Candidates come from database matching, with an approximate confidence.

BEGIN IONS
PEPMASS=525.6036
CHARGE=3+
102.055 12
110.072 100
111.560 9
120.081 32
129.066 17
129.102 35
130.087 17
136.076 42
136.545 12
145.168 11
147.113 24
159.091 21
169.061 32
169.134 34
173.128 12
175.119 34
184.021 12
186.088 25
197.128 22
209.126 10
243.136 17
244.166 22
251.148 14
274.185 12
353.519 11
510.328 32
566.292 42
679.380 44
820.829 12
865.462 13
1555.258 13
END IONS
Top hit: HLDKDTWIEYVR (99%)
Formula: C72H107N19O21; Mass error: +0.1 ppm; Explained intensity: 47%; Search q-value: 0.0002; Protein: 6-phosphogluconate dehydrogenase, NAD(+)-dependent, decarboxylating (gntZ, P12013); Protein positions: 311-322; Species: Bacillus subtilis; Residues whose order the peaks leave open: H1-L2, D3-T6, E9-Y10
Peaks accounted for:
- imm(E), 102.055
- imm(H), 110.072
- imm(Y), 136.076
- imm(W), 159.091
- y1, 175.119
- internal-IE, 243.136
- b2, 251.148
- y2, 274.185
- y4, 566.292
- y5, 679.380
- y6, 865.462

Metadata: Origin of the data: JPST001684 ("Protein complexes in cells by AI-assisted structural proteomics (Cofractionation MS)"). The origin of the sample is Bacillus subtilis subsp. subtilis str. 168. Sample details: strain: 168. The digestion used trypsin. MS/MS acquired on Q Exactive.